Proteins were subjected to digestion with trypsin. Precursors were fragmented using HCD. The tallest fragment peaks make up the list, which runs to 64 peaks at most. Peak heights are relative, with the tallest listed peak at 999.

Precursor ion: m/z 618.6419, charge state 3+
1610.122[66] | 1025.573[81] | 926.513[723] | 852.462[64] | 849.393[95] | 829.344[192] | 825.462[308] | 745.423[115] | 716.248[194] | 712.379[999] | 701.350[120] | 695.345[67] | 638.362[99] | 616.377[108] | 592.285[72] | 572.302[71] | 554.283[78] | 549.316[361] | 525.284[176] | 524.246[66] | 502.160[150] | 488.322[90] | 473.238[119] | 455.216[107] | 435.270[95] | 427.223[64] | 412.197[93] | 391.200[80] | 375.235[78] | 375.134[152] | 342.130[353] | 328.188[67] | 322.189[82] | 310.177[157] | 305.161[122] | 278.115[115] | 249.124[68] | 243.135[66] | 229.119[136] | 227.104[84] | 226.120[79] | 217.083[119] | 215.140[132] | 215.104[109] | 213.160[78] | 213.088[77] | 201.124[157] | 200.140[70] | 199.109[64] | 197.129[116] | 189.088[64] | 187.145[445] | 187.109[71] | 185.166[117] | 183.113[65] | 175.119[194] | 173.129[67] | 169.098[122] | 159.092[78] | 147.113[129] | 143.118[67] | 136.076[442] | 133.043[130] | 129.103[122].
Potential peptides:
  VDC[Carbamidomethyl]PEDLVTIYNIFR (0.99)
Modified residues: carbamidomethylation on C3
Calculated monoisotopic mass: 1852.9029 Da
Error: +0.5 ppm
Observed mass: 1852.904 Da
Fragment ions:
712.379,y5
926.513,y7
187.145,int. TI-CO
136.076,imm(Y)
549.316,y4
342.130,int. PED
825.462,y6
175.119,y1
716.248,b6
829.344,b7
201.124,int. VT
375.134,b3
502.160,int. DC[Carbamidomethyl]PE
229.119,int. DL
215.140,int. TI
133.043,imm(C(cam))
305.161,y2-NH3
185.166,int. LV-CO
197.129,int. TI-H2O
278.115,int. YN
215.104,b2
455.216,int. PEDL
435.270,y3
227.104,int. PE
322.189,y2
1025.573,y8
391.200,int. IYN
554.283,int. PEDLV
213.160,int. LV
187.109,a2
328.188,int. DLV
173.129,int. VT-CO
695.345,y5-NH3
183.113,int. VT-H2O
199.109,int. PE-CO